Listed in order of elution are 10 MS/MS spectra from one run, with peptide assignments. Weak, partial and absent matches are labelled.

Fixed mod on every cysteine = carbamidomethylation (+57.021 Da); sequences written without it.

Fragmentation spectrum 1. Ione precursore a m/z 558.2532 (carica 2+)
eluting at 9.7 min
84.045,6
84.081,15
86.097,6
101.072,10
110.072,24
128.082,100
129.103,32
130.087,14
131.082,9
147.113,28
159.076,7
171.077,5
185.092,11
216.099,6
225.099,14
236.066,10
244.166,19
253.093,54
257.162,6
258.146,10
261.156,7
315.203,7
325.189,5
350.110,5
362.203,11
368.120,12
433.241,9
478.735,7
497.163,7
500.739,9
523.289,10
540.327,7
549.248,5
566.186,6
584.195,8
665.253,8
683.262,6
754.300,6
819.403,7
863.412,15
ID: DHDESVASQK
Reliability: 0.99
Calculated monoisotopic mass: 1114.4891 Da
Precursor error: +2.5 ppm
Intensity explained: 63%
Peaks accounted for: {"y1": 147.113, "y3": 362.203, "y4": 433.241, "y8": 863.412, "y9²⁺": 500.739, "b2": 253.093, "b3": 368.120, "b4": 497.163, "b5": 584.195, "b6": 683.262, "b7": 754.300, "y1-H2O": 129.103, "y1-NH3": 130.087, "y2-H2O": 257.162, "y2-NH3": 258.146, "b3-H2O": 350.110, "b5-H2O": 566.186, "b6-H2O": 665.253, "a2": 225.099, "parent-H2O²⁺": 549.248, "int AS-CO": 131.082, "int AS": 159.076, "int SQ": 216.099, "imm(E-H2O)": 84.045, "imm(K-NH3)": 84.081, "imm(Q)": 101.072, "imm(H)": 110.072}

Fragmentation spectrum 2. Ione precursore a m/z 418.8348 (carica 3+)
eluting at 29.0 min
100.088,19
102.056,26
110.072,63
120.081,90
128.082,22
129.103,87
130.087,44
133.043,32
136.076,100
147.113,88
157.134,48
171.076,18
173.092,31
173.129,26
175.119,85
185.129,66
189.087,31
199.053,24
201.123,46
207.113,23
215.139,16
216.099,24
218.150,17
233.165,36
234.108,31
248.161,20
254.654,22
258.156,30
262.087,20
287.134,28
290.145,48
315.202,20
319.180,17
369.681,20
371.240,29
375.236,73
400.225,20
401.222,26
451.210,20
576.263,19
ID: CEYDDHIM(+15.99)R
Reliability: 0.60
Peaks accounted for: {"y1": 175.119, "y2-CH4SO": 258.156, "y3-CH4SO": 371.240, "a1": 133.043, "a2": 262.087, "imm(E)": 102.056, "imm(H)": 110.072, "imm(Y)": 136.076}

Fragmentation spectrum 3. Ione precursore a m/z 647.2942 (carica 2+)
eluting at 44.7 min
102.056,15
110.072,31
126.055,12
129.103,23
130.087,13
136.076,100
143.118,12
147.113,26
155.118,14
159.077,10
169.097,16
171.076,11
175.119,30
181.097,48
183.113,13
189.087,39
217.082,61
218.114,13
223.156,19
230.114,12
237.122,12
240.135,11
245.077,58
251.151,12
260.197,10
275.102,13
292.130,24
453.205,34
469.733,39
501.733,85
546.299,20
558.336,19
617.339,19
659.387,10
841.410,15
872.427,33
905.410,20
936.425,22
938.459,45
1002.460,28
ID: YQPPVEEM(+15.99)ER
Reliability: 0.90
Calculated monoisotopic mass: 1292.5707 Da
Precursor error: +2.4 ppm
Intensity explained: 43%
Peaks accounted for: {"y1": 175.119, "y7": 905.410, "y7²⁺": 453.205, "y8": 1002.460, "y8²⁺": 501.733, "b2": 292.130, "y7-CH4SO": 841.410, "y8-CH4SO": 938.459, "y8-CH4SO²⁺": 469.733, "b2-NH3": 275.102, "imm(E)": 102.056, "imm(Y)": 136.076}

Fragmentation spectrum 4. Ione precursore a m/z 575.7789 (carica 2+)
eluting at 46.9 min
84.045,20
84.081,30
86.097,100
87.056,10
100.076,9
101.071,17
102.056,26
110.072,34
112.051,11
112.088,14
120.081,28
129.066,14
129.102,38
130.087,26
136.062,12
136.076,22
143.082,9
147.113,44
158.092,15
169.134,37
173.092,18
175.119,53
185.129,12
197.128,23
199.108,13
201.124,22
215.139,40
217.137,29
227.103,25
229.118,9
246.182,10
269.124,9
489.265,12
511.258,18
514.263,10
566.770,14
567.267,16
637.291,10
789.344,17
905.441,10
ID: ERIDEEFGR
Reliability: 0.90
Calculated monoisotopic mass: 1149.5415 Da
Precursor error: +1.6 ppm
Intensity explained: 37%
Peaks accounted for: {"y1": 175.119, "y5": 637.291, "y8²⁺": 511.258, "b4": 514.263, "y1-NH3": 158.092, "b2-NH3": 269.124, "a1": 102.056, "parent-H2O²⁺": 566.770, "parent-NH3²⁺": 567.267, "imm(E-H2O)": 84.045, "imm(L/I)": 86.097, "imm(R-NH3)": 112.088, "imm(F)": 120.081}

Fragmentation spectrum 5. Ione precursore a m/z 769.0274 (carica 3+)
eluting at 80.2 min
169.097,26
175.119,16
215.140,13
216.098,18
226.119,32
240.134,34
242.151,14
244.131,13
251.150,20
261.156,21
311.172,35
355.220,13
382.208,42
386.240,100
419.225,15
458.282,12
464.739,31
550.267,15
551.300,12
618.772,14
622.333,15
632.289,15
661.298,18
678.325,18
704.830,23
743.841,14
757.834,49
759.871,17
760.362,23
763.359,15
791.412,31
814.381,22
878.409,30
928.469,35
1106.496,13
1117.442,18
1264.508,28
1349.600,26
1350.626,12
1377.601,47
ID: TNDQDRDSQGFIHLQMGTNK
Reliability: 0.90
Calculated monoisotopic mass: 2304.0553 Da
Precursor error: +2.2 ppm
Intensity explained: 47%
Peaks accounted for: {"y2": 261.156, "y4": 419.225, "y5": 550.267, "y6": 678.325, "y7": 791.412, "y8": 928.469, "y8²⁺": 464.739, "b2": 216.098, "b10": 1117.442, "b11": 1264.508, "b12": 1377.601, "b13²⁺": 757.834, "b14²⁺": 814.381, "b15²⁺": 878.409, "y2-NH3": 244.131, "y6-NH3": 661.298, "parent-NH3³⁺": 763.359, "int LQ": 242.151, "int IH": 251.150}

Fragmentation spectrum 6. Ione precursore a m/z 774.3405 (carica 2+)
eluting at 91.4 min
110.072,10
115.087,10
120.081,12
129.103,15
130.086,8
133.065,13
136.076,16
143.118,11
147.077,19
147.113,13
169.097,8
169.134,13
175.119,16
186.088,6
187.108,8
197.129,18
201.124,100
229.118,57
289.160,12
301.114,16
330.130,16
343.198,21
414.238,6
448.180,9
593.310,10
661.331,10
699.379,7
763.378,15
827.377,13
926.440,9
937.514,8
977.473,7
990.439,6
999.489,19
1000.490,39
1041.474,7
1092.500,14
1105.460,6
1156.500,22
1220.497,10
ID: DIVDDYSM(+15.99)GTLM(+15.99)R
Reliability: 0.99
Calculated monoisotopic mass: 1546.6643 Da
Precursor error: +1.4 ppm
Intensity explained: 48%
Peaks accounted for: {"y1": 175.119, "y5": 593.310, "y7": 827.377, "y8": 990.439, "y9": 1105.460, "y10": 1220.497, "b2": 229.118, "y7-CH4SO": 763.378, "y8-CH4SO": 926.440, "y9-CH4SO": 1041.474, "y10-CH4SO": 1156.500, "a2": 201.124, "int VDD": 330.130, "imm(Y)": 136.076}

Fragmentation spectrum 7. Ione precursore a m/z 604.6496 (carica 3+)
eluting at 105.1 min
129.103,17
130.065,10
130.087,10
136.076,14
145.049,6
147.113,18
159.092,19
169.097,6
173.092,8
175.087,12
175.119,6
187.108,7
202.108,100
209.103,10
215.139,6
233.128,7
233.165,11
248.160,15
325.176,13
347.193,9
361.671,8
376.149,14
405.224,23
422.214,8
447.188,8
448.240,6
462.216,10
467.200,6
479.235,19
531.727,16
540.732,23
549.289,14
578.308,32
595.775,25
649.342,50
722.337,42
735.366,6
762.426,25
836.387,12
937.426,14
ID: HANVGVALLTNPYDAEK
Reliability: 0.99
Calculated monoisotopic mass: 1810.9214 Da
Precursor error: +3.1 ppm
Intensity explained: 51%
Peaks accounted for: {"y1": 147.113, "y3": 347.193, "y4": 462.216, "y6": 722.337, "y6²⁺": 361.671, "y7": 836.387, "y8": 937.426, "b2": 209.103, "b4": 422.214, "b5": 479.235, "b6": 578.308, "b7": 649.342, "b7²⁺": 325.176, "b8": 762.426, "y1-H2O": 129.103, "y1-NH3": 130.087, "int LT": 215.139, "int PYD": 376.149, "int PYDA": 447.188, "imm(Y)": 136.076}

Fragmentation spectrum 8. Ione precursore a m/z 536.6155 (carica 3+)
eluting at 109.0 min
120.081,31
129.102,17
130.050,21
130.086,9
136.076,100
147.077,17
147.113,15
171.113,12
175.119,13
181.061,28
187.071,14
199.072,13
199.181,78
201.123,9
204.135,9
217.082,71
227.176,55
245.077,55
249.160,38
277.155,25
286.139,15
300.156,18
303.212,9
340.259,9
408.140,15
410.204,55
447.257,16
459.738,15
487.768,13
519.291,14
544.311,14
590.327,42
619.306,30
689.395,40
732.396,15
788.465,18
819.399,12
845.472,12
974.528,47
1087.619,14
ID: DEYLIGEVVASERK
Reliability: 0.99
Calculated monoisotopic mass: 1606.8203 Da
Precursor error: +2.7 ppm
Intensity explained: 71%
Peaks accounted for: {"y1": 147.113, "y2": 303.212, "y4": 519.291, "y5": 590.327, "y6": 689.395, "y7": 788.465, "y9": 974.528, "y9²⁺": 487.768, "y10": 1087.619, "y10²⁺": 544.311, "b2": 245.077, "b3": 408.140, "y1-H2O": 129.102, "y1-NH3": 130.086, "a2": 217.082, "int IG": 171.113, "int GE": 187.071, "int LI-CO": 199.181, "int LI": 227.176, "int YL-CO": 249.160, "int YL": 277.155, "int GEV": 286.139, "int IGE": 300.156, "imm(Y)": 136.076}

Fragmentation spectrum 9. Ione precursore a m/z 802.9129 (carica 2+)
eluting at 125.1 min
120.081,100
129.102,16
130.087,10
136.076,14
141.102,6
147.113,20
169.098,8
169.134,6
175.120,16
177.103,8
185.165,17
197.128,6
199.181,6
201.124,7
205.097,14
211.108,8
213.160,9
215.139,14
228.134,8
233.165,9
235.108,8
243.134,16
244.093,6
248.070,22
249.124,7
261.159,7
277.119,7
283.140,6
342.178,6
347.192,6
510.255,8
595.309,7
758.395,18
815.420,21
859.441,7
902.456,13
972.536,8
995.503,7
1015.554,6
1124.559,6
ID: ELLSM(+15.99)LSPANMQVR
Reliability: 0.90
Calculated monoisotopic mass: 1603.8062 Da
Precursor error: +3.1 ppm
Intensity explained: 18%
Peaks accounted for: {"y1": 175.120, "y7": 815.420, "y8": 902.456, "y9": 1015.554, "b2": 243.134, "a2": 215.139}
Probable second peptide in the scan: FGFEEGSVELYAEK [z=2] - y1 147.113, b2 205.097, y3 347.192, y4 510.255, y9 995.503, y10 1124.559

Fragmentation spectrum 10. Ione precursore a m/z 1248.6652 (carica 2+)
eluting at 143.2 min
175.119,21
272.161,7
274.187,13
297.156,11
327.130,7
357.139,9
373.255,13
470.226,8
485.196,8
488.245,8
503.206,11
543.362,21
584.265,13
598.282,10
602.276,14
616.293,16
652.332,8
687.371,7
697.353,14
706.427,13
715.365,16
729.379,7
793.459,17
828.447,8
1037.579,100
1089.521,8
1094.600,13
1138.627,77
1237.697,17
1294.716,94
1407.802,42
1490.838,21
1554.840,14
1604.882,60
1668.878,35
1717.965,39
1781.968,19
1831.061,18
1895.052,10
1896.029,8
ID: VGASESALLNM(+15.99)LGVTPFSYGLVVR
Reliability: 0.99
Calculated monoisotopic mass: 2495.3094 Da
Precursor error: +2.6 ppm
Intensity explained: 87%
Peaks accounted for: {"y1": 175.119, "y2": 274.187, "y3": 373.255, "y5": 543.362, "y6": 706.427, "y7": 793.459, "y9": 1037.579, "y10": 1138.627, "y11": 1237.697, "y12": 1294.716, "y13": 1407.802, "y14": 1554.840, "y15": 1668.878, "y16": 1781.968, "y17": 1895.052, "b7": 602.276, "b8": 715.365, "b9": 828.447, "b11": 1089.521, "y14-CH4SO": 1490.838, "y15-CH4SO": 1604.882, "y16-CH4SO": 1717.965, "y17-CH4SO": 1831.061, "b4-H2O": 297.156, "b7-H2O": 584.265, "b8-H2O": 697.353, "a8": 687.371, "int SAL": 272.161}

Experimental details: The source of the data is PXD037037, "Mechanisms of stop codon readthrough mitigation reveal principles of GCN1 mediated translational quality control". The study's record names Caenorhabditis elegans and Homo sapiens. The study examines how metazoan cells clear proteins made by stop codon readthrough into the 3′UTR, involving the BAG6 chaperone complex and the ribosome collision sensor GCN1. Proteomics covers affinity pull-downs (GFP-Trap interactome and mRNA pull-down of a YFP reporter) from C. elegans and samples from human HEK293 cells. enzyme=trypsin. Recorded with HCD fragmentation (instrument: Q Exactive HF).